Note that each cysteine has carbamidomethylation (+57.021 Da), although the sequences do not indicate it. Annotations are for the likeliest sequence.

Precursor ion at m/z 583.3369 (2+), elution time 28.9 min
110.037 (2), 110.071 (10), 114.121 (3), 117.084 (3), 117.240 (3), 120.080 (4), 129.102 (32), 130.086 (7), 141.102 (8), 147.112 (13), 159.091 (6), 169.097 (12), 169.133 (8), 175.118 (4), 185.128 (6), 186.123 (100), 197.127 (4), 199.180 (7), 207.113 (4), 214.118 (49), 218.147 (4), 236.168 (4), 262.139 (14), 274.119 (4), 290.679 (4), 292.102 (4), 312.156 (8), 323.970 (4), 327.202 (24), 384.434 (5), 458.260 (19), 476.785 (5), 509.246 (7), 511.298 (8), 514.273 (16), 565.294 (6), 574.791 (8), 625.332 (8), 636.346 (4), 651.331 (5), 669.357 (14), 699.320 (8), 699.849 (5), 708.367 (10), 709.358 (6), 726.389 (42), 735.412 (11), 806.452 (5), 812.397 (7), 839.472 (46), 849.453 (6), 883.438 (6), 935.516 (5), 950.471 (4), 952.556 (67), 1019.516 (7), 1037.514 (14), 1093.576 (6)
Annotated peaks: 147.11 -> y1 +K | 218.15 -> y2 +A | 511.30 -> y5 +GHV | 726.39 -> y7 +TN | 839.47 -> y8 +L | 952.56 -> y9 +L | 476.79 -> y9++ | 214.12 -> b2 +NV | 327.20 -> b3 +L | 849.45 -> b8 | 129.10 -> y1-H2O | 130.09 -> y1-NH3 | 709.36 -> y7-NH3 | 186.12 -> a2 | 110.07 -> imm H
First choice: NVLLTNGHVAK (99%)
Error: -1.9 ppm | Matched intensity: 59% | Backbone bonds with an ion: 7 of 10 | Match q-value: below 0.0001 | Source protein: Macrophage colony-stimulating factor 1 receptor (CSF1R, P07333) | Measured neutral mass: 1164.659 Da | Order taken from the database: N1-V2, T5-N6, G7-H8

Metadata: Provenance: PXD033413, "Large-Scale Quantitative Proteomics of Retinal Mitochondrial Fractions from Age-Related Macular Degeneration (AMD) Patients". The biological material was derived from Homo sapiens. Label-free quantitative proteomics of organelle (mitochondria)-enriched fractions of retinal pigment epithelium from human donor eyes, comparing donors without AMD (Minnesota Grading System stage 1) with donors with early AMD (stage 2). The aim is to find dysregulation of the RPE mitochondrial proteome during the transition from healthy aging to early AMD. Experimental condition: material: retinal pigment epithelium, organelle-enriched fraction; clinical group: no AMD (Minnesota Grading System stage 1). Proteins were proteolysed with trypsin. MS used: Orbitrap Fusion Lumos.